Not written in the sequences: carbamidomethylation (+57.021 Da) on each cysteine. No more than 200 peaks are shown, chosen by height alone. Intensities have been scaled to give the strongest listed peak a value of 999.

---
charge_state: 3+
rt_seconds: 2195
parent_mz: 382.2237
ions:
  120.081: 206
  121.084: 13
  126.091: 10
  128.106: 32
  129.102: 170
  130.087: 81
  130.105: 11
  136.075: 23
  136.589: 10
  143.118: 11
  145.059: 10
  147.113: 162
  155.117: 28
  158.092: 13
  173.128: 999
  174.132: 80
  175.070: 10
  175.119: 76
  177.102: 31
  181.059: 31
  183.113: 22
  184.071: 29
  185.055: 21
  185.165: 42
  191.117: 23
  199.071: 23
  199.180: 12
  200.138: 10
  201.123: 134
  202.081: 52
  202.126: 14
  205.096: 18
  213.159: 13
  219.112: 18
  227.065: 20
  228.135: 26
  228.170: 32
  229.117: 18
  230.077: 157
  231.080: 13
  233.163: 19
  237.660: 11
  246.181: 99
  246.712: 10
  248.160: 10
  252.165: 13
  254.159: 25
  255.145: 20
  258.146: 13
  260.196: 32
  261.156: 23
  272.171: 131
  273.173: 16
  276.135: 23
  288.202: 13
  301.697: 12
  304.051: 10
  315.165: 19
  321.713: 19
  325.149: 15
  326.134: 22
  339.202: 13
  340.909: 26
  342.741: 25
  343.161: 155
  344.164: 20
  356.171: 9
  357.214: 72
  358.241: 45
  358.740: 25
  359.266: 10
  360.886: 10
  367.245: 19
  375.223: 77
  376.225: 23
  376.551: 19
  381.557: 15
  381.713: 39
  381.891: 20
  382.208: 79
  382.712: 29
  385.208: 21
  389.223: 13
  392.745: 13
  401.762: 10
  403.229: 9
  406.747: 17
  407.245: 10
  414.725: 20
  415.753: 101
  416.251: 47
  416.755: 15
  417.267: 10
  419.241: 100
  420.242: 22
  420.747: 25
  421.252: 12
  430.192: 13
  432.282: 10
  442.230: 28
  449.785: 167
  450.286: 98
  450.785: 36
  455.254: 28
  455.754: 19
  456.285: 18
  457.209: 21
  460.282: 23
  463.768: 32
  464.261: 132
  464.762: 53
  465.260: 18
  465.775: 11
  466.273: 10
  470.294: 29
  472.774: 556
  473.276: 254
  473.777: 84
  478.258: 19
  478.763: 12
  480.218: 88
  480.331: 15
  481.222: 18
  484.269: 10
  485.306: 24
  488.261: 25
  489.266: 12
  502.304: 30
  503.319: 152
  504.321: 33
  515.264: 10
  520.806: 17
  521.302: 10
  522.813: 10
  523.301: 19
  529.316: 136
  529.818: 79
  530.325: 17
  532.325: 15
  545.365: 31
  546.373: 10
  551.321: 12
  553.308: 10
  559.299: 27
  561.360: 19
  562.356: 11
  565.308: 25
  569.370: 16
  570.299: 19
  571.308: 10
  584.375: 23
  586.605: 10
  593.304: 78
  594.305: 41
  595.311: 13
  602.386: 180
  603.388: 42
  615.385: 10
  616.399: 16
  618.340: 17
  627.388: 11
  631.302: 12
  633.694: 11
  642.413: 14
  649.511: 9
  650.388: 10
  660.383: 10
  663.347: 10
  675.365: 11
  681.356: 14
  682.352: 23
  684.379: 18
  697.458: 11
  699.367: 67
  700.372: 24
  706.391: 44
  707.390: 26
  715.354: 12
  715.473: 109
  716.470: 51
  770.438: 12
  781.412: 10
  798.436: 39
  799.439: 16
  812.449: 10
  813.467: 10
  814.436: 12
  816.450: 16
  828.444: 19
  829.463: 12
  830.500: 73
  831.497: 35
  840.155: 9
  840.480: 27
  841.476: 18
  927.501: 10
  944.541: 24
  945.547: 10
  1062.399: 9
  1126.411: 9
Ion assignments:
  147.113 y1 +K
  246.181 y2 +V
  375.223 y3 +E
  503.319 y4 +K
  252.165 y4^2
  602.386 y5 +V
  301.697 y5^2
  715.473 y6 +L
  358.241 y6^2
  830.500 y7 +D
  415.753 y7^2
  944.541 y8 +N
  472.774 y8^2
  529.316 y9^2 +L
  201.123 b2 +SL
  315.165 b3 +N
  430.192 b4 +D
  770.438 b7 +LVK
  129.102 y1-H2O
  130.087 y1-NH3
  228.170 y2-H2O
  357.214 y3-H2O
  485.306 y4-H2O
  584.375 y5-H2O
  697.458 y6-H2O
  813.467 y7-NH3
  406.747 y7-H2O^2
  463.768 y8-H2O^2
  464.261 y8-NH3^2
  520.806 y9-NH3^2
  183.113 b2-H2O
  173.128 a2
  376.551 p-NH3^3
  185.165 int(LV-CO)
  200.138 int(LN-CO)
  202.081 int(ND-CO)
  213.159 int(LV)
  228.135 int(LN)
  229.117 int(DL)
  230.077 int(ND)
  258.146 int(KE)
  343.161 int(LND)
  442.230 int(NDLV)
  456.285 int(DLVK)
  470.294 int(LVKE)
  130.105 y1-H2O isotope
  174.132 a2 isotope
  202.126 b2 isotope
  231.080 int(ND) isotope
  344.164 int(LND) isotope
  358.740 y6^2 isotope
  376.225 y3 isotope
  416.251 y7^2 isotope
  416.755 y7^2 2nd isotope
  464.762 y8-NH3^2 isotope
  465.260 y8-NH3^2 2nd isotope
  473.276 y8^2 isotope
  473.777 y8^2 2nd isotope
  504.321 y4 isotope
  521.302 y9-NH3^2 isotope
  529.818 y9^2 isotope
  603.388 y5 isotope
  716.470 y6 isotope
  831.497 y7 isotope
  945.547 y8 isotope
First choice: SLNDLVKEVK
Estimated confidence: almost certain
Also possible: n/a
Modified residues: none | Elemental formula: C50H89N13O17 | Monoisotopic mass: 1143.6499 Da | Matched intensity: 61% | Backbone bonds with an ion: 9 of 9 | Residues whose order the peaks leave open: none

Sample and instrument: Sample conditions: run type: standard. Fragmentation mode: HCD. Origin: chemical peptide synthesis.